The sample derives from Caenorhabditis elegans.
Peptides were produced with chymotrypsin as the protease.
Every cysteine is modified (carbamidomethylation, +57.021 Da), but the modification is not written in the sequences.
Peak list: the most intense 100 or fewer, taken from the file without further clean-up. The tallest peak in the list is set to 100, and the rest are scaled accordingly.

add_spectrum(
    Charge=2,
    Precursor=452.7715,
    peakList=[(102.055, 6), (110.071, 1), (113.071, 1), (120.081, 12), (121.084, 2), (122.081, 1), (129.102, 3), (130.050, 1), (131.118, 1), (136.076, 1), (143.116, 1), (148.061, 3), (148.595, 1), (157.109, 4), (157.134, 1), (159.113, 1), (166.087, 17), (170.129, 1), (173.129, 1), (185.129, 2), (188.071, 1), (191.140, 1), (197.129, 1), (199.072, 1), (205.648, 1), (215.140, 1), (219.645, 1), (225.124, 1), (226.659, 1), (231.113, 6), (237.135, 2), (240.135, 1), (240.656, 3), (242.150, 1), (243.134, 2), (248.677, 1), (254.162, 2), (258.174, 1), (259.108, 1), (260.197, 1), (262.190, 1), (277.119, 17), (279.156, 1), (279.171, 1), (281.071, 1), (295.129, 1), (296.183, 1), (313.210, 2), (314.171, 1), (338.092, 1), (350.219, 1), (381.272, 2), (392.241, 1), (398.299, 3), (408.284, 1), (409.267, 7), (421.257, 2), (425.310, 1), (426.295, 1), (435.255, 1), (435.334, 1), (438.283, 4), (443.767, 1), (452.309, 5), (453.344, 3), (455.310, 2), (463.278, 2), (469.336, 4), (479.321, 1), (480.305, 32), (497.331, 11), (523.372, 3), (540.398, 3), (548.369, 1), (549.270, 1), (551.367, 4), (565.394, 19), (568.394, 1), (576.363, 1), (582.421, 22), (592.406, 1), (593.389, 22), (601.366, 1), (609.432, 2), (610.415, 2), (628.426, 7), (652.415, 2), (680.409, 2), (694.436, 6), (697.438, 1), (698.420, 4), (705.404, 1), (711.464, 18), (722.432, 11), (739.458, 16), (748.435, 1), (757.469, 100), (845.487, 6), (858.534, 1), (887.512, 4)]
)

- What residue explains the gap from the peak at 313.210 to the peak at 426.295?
  A difference of 113.085 is observed; it matches leucine or isoleucine (L/I), residue mass 113.084.

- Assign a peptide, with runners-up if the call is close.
  RRIAIEF 0.99

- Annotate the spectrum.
  102.055  immonium E
120.081  immonium F
121.084  immonium F iso1
166.087  y1
240.656  b4-NH3(2+)
277.119  y2-H2O
295.129  y2
296.183  b2-NH3
313.210  b2
314.171  internal AIE
398.299  a3
408.284  b3-H2O
409.267  b3-NH3
426.295  b3
443.767  precursor-H2O(2+)
469.336  a4
479.321  b4-H2O
480.305  b4-NH3
497.331  b4
582.421  a5
592.406  b5-H2O
593.389  b5-NH3
610.415  b5
711.464  a6
722.432  b6-NH3
739.458  b6
748.435  y6

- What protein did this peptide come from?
  Glutamate dehydrogenase (gdh-1, Q23621), residues 181 to 187.

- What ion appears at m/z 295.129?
  m/z 295.129 corresponds to y2, i.e. the last 2 residues (EF), charge 1+.

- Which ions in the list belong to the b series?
  b2, b3, b4, b5 and b6.

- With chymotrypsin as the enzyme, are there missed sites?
  There are none.